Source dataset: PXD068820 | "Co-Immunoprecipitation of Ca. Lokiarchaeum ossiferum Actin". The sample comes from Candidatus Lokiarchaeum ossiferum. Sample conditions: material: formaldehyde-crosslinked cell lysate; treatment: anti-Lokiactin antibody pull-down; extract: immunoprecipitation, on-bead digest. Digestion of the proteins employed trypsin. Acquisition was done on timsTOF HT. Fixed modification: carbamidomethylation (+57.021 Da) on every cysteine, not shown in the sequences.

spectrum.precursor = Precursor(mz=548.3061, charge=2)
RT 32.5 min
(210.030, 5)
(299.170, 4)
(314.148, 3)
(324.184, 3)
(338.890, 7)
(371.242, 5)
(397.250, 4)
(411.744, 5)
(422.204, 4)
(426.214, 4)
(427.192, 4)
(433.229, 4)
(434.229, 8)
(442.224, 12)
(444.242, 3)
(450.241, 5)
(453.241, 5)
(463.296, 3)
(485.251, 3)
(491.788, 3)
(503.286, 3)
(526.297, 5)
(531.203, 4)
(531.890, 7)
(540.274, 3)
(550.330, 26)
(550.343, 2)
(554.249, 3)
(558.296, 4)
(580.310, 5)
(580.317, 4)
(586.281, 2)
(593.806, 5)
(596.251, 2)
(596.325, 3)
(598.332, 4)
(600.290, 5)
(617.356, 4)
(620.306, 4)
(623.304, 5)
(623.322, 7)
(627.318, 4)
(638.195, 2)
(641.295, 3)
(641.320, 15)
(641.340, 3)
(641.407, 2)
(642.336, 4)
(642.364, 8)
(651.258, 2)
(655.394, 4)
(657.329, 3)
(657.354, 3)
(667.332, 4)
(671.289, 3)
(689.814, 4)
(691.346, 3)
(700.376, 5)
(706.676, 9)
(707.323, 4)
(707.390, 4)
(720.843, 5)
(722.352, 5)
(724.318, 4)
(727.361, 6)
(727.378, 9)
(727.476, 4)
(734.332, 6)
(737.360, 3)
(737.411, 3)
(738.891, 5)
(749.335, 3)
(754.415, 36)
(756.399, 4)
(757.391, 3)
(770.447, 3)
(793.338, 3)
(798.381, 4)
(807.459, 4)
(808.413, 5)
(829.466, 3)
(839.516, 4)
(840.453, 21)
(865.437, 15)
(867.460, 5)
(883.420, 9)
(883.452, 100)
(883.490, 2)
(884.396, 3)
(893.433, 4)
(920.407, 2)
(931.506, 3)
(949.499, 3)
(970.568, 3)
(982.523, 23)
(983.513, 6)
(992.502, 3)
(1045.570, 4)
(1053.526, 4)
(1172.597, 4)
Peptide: IVELDELHK
Confidence: very high
PTMs: none | Molecular formula: C49H82N12O16 | Precursor mass error: +0.4 ppm | Explained intensity: 36% | Backbone bonds with an ion: 7 of 8 | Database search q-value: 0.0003 | Protein match: Cyclodeaminase/cyclohydrolase domain-containing protein (NEF87_002880, A0ABY6HT52) | Taxon: Candidatus Lokiarchaeum | Precursor neutral mass: 1094.598 Da | Order taken from the database: L7-H8
Fragment annotation: 397.250 y3, 433.229 y7-18^2+, 442.224 y7^2+, 526.297 y4, 623.322 y5-18, 641.320 y5, 754.415 y6, 865.437 y7-18, 883.452 y7, 931.506 b8-18, 949.499 b8, 982.523 y8